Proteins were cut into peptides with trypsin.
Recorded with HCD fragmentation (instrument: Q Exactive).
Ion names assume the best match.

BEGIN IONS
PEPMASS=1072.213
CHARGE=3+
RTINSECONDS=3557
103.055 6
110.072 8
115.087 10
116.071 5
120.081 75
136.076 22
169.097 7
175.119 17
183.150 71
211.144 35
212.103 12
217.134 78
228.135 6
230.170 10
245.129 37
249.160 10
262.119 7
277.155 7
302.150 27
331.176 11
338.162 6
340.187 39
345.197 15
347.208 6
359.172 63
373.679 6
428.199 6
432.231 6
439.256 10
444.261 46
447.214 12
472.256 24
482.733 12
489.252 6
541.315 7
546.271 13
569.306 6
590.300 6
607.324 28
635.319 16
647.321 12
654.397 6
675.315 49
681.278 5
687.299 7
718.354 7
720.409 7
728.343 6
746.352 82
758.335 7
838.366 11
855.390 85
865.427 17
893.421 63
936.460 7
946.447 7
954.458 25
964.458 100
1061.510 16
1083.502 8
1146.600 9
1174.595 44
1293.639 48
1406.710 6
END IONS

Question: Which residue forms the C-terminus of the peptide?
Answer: Arginine, symbol R.

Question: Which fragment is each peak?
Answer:
- 175.119: y1 +R
- 687.299: y5
- 758.335: y6 +A
- 855.390: y7 +P
- 428.199: y7++
- 954.458: y8 +V
- 1083.502: y9 +E
- 1293.639: y11 +PL
- 647.321: y11++
- 1406.710: y12 +L
- 345.197: b1 +(tmt)-D
- 432.231: b2 +S
- 489.252: b3 +G
- 546.271: b4 +G
- 675.315: b5 +E
- 746.352: b6 +A
- 893.421: b7 +F
- 964.458: b8 +A
- 1061.510: b9 +P
- 1174.595: b10 +I
- 838.366: y7-NH3
- 728.343: b6-H2O
- 946.447: b8-H2O
- 718.354: a6
- 865.427: a7
- 936.460: a8
- 1146.600: a10
- 169.097: internal-AP
- 183.150: internal-PI-CO
- 211.144: internal-PI
- 217.134: internal-PF-CO
- 228.135: internal-GGI
- 245.129: internal-PF
- 249.160: internal-IY-CO
- 262.119: internal-FGG
- 277.155: internal-IY
- 302.150: internal-PFG
- 340.187: internal-PLE
- 359.172: internal-PFGG
- 439.256: internal-PLEV
- 472.256: internal-PFGGI
- 569.306: internal-PIPFGG
- 635.319: internal-PFGGIY
- 681.278: internal-PASQC(cam)H
- 110.072: H immonium
- 120.081: F immonium
- 136.076: Y immonium
- 230.170: intact tag

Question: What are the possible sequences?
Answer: (tmt)-DSGGEAFAPIPFGGIYLPLEVPASQC(cam)HR
Confidence: near certain